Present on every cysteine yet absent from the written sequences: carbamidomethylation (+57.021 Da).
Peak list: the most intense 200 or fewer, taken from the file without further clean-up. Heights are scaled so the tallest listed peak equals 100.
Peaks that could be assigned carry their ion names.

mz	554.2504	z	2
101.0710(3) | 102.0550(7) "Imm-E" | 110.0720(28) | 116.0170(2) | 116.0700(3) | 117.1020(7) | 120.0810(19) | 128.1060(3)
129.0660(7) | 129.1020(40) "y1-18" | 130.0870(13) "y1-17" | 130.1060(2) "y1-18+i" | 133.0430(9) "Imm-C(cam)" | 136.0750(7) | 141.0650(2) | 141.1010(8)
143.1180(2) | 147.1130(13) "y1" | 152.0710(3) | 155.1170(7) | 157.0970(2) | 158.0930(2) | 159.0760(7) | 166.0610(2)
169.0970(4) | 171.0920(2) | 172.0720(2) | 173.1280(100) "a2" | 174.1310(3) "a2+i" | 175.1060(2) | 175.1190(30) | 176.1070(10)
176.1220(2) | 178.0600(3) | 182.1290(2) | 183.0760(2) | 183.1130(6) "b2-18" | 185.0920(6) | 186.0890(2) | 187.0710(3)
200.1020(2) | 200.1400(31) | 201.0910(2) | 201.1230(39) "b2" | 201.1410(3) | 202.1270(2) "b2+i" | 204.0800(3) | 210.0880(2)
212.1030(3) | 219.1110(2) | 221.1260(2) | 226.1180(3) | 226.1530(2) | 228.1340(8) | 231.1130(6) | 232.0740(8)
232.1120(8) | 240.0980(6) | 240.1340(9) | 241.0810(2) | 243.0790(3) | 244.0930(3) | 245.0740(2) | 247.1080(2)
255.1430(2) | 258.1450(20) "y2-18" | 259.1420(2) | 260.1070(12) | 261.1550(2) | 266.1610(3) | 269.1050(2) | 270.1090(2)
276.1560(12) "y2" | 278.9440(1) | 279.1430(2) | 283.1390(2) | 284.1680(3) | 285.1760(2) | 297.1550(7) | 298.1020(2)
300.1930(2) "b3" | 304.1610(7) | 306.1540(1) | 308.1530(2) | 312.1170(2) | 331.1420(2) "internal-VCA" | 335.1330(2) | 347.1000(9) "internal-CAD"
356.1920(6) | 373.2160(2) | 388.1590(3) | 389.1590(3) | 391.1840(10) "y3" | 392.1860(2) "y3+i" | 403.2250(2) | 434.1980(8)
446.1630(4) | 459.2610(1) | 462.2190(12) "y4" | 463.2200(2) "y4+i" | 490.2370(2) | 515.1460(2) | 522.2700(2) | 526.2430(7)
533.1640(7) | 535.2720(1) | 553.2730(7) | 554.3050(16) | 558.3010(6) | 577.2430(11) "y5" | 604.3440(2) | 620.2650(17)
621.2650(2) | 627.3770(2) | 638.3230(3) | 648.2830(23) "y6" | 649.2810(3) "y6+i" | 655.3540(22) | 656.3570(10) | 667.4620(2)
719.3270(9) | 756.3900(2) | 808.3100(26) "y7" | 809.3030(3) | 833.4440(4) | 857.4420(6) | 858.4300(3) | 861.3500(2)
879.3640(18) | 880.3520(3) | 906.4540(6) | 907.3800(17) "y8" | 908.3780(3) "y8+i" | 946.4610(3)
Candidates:
1. SIVCADADEK | 0.99
Chemical formula: C44H74N12O19S
Calculated monoisotopic mass: 1106.4914 Da
Share of listed intensity explained: 42%
Bonds covered: 8 of 9
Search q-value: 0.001
From protein: Aspartate aminotransferase (NCU08411, V5IQA2)
Observed mass: 1106.486 Da
Termini: one end was not made by the enzyme

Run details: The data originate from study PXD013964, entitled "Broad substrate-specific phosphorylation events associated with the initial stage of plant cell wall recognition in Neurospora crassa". The sample was sourced from Neurospora crassa. Recorded for this sample: strain: FGSC 2489; genotype: wild type; medium: Vogel's salts, pre-grown on 2% sucrose; treatment: glucomannodextrins; dose: 2 mM; time: 2 minute. The peptides result from digestion with trypsin. MS instrument: Q Exactive.